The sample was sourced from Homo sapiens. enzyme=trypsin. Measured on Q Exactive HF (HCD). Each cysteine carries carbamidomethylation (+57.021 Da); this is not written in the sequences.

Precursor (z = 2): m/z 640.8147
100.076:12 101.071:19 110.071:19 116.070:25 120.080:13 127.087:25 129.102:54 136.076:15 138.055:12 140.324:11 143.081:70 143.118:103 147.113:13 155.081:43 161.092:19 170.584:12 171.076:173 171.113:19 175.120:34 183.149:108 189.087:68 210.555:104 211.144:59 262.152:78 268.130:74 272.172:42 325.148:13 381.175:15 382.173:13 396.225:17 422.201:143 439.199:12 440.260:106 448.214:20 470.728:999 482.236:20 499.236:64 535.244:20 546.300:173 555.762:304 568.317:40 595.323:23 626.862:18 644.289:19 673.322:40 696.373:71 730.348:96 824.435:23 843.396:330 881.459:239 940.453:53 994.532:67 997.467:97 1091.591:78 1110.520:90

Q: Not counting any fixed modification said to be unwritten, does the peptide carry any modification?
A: Yes. Reportable: oxidation on P3 and oxidation on P6.

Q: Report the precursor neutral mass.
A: Result 1279.615 Da; calc: (m/z − 1.00728) × 2.

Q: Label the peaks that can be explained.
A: 175.120 = y1, 262.152 = y2, 448.214 = y4, 673.322 = y6, 730.348 = y7, 843.396 = y8, 422.201 = y8²⁺, 940.453 = y9, 470.728 = y9²⁺, 997.467 = y10, 499.236 = y10²⁺, 1110.520 = y11, 555.762 = y11²⁺, 171.113 = b2, 143.118 = a2, 127.087 = internal GP-CO, 143.081 = internal P[+15.9949]G-CO, 155.081 = internal GP, 171.076 = internal P[+15.9949]G, 268.130 = internal P[+15.9949]GP, 381.175 = internal P[+15.9949]GPP[+15.9949], 101.071 = imm Q

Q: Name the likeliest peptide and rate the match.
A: GLP[+15.9949]GPP[+15.9949]GPQGESR (0.90)

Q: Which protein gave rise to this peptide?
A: Collagen alpha-1(XII) chain (COL12A1, Q99715), residues 2998 to 3010.

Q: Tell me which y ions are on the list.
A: y1, y2, y4, y6, y7, y8, y9, y10 and y11.